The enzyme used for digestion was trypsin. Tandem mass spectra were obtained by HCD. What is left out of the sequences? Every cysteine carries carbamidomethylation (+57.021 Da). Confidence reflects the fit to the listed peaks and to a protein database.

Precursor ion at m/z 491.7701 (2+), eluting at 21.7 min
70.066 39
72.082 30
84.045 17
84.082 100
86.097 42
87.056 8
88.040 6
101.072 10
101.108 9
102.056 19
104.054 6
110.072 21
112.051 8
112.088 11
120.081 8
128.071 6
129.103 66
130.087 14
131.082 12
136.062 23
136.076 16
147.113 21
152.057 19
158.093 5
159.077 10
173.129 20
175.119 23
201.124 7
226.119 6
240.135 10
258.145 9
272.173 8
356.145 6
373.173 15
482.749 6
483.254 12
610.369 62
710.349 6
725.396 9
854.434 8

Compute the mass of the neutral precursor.
981.526 Da, calculated as (m/z − 1.00728) × 2.

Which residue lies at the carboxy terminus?
Arginine, R.

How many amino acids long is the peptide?
8 residues.

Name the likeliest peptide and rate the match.
KEDPQLPR (99%)

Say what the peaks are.
y1: 175.12
y2: 272.17
y5: 610.37
y6: 725.40
y7: 854.43
b2: 258.15
b3: 373.17
y1-17: 158.09
b2-18: 240.14
b3-17: 356.15
a1: 101.11
prec-17^2: 483.25
immonium P: 70.07
immonium E-18: 84.05
immonium K-17: 84.08
immonium L/I: 86.10
immonium D: 88.04
immonium Q: 101.07
immonium E: 102.06
immonium R-17: 112.09

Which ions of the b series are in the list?
b2 and b3.

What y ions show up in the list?
y1, y2, y5, y6 and y7.

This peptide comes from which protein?
Stromal membrane-associated protein 2 (SMAP2, Q8WU79), residues 167 to 174.